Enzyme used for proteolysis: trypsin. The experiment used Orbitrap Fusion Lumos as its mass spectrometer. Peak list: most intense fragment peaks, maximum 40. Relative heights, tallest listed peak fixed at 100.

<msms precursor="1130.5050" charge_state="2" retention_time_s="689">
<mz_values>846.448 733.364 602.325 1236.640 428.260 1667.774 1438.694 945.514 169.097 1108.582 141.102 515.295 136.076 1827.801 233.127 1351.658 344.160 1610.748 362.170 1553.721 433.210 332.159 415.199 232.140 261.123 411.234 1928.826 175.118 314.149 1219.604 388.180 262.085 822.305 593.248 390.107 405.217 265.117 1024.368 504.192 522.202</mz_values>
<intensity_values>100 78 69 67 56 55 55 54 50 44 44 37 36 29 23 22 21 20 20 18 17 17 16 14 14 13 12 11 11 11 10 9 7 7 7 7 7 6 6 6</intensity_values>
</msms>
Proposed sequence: APYTC[+57.0215]GGDSDQYVLMSSPVGR
Confidence: 99%
Modified residues: carbamidomethylation on C5
Elemental formula: C95H146N26O34S2
Theoretical neutral mass: 2258.9936 Da
Precursor mass error: +0.8 ppm
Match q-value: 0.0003
Residues the ladder does not order: A1-P2, P18-V19
Peak identities:
immonium Y	136.076
a2	141.102
b2	169.097
y1	175.118
y2	232.140
internal PY-28	233.127
internal PY	261.123
internal TC[+57.0215]	262.085
internal YT	265.117
b3-18	314.149
b3	332.159
internal PYT-18	344.160
internal PYT	362.170
internal C[+57.0215]GGD	390.107
y4-17	411.234
b4-18	415.199
y4	428.260
b4	433.210
y5	515.295
internal PYTC[+57.0215]	522.202
y6	602.325
y7	733.364
b8	822.305
y8	846.448
y9	945.514
b10	1024.368
y10	1108.582
y11-17	1219.604
y11	1236.640
y12	1351.658
y13	1438.694
y14	1553.721
y15	1610.748
y16	1667.774
y17	1827.801
y18	1928.826